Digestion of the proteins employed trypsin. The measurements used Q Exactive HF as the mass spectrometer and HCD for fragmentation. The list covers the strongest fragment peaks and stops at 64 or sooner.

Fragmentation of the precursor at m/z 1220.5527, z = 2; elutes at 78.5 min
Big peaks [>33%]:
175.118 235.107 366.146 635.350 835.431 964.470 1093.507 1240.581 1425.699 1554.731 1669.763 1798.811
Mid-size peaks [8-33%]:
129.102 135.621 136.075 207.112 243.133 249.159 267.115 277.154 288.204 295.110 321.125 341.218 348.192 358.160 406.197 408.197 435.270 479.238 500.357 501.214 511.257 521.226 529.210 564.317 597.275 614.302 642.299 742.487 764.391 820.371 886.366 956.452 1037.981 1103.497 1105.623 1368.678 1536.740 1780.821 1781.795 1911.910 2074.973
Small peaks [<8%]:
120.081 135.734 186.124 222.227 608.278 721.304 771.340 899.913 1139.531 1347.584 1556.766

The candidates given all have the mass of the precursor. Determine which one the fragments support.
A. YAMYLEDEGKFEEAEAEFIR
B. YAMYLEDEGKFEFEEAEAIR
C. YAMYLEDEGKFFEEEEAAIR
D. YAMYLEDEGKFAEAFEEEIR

Candidate A, YAMYLEDEGKFEEAEAEFIR. Matched b and y ion counts: 28 for A, 23 for B, 22 for C and 22 for D.

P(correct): 99%
Explained peaks:
175.118 y1
288.204 y2
435.270 y3
564.317 y4
635.350 y5
764.391 y6
835.431 y7
964.470 y8
1093.507 y9
1240.581 y10
1368.678 y11
1425.699 y12
1554.731 y13
1669.763 y14
1798.811 y15
899.913 y15^2
1911.910 y16
956.452 y16^2
2074.973 y17
1037.981 y17^2
1103.497 y18^2
235.107 b2
366.146 b3
529.210 b4
642.299 b5
771.340 b6
886.366 b7
1347.584 b11
1536.740 y13-H2O
1780.821 y15-H2O
1781.795 y15-NH3
207.112 a2
501.214 a4
614.302 a5
186.124 internal GK
243.133 internal LE
249.159 internal YL-CO
267.115 internal MY-CO
277.154 internal YL
295.110 internal MY
358.160 internal LED
406.197 internal YLE
408.197 internal MYL
521.226 internal YLED
120.081 immonium F
136.075 immonium Y